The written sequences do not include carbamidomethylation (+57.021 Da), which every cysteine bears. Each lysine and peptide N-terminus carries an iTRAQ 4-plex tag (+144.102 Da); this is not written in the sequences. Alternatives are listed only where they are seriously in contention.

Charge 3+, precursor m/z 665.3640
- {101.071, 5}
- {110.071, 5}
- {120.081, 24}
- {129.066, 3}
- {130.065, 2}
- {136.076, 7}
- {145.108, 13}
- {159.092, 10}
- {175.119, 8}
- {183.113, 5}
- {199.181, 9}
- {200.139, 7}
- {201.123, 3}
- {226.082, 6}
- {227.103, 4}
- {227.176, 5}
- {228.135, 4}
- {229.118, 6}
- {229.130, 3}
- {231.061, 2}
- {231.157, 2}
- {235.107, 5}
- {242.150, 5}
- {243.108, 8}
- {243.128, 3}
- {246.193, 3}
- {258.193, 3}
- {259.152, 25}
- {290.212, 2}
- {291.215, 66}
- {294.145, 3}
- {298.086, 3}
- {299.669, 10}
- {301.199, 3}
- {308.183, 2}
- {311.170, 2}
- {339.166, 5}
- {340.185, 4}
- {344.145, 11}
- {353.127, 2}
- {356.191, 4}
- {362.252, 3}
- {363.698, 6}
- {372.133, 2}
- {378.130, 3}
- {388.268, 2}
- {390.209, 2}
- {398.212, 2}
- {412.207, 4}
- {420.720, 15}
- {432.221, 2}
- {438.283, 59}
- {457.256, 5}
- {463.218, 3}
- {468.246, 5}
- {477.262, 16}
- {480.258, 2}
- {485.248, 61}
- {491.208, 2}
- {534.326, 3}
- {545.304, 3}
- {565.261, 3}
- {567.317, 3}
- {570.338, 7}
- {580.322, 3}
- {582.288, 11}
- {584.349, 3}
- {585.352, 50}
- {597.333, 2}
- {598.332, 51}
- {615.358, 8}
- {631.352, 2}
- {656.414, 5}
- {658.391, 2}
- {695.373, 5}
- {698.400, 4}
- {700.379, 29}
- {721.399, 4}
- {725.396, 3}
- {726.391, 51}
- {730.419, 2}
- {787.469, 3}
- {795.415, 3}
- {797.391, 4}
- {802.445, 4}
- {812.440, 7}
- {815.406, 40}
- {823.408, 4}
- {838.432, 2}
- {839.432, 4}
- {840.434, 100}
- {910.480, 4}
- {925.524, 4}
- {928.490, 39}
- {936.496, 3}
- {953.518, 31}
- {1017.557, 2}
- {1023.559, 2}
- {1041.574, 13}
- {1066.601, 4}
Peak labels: 101.071 immonium Q; 120.081 immonium F; 145.108 tag ion; 199.181 int(LL-CO); 200.139 int(NL-CO); 201.123 int(LD-CO); 227.103 int(PE); 227.176 int(LL); 228.135 int(NL); 229.118 int(LD); 231.061 int(DD); 231.157 a1; 242.150 int(LQ); 243.108 int(QN); 259.152 b1; 291.215 y1; 340.185 int(PEL); 344.145 int(LDD); 356.191 int(LQN); 378.130 int(DDF); 438.283 y2; 457.256 a3; 468.246 int(PELQ); 485.248 b3; 570.338 a4; 580.322 b4-H2O; 582.288 int(PELQN); 585.352 y3; 598.332 b4; 695.373 int(PELQNL); 698.400 a5; 700.379 y4; 726.391 b5; 797.391 y5-H2O; 812.440 a6; 815.406 y5; 823.408 b6-NH3; 840.434 b6; 910.480 y6-H2O; 925.524 a7; 928.490 y6; 936.496 b7-NH3; 953.518 b7; 1023.559 y7-H2O; 1041.574 y7; 1066.601 b8
Top candidate: NPELQNLLLDDFFK - 99%
Modified residues: only the fixed ones
Monoisotopic mass: 1993.0764 Da
Backbone bonds with an ion: 12 of 13
Protein match: 6-phosphogluconate dehydrogenase, decarboxylating (Pgd, Q9DCD0)
Order taken from the database: P2-E3

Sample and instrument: The sample originates from Mus musculus. The sample: material: sperm; itraq mix: Cmtm4 knockout and wild type. Peptides were produced with trypsin as the protease. The mass spectrometer was Q Exactive.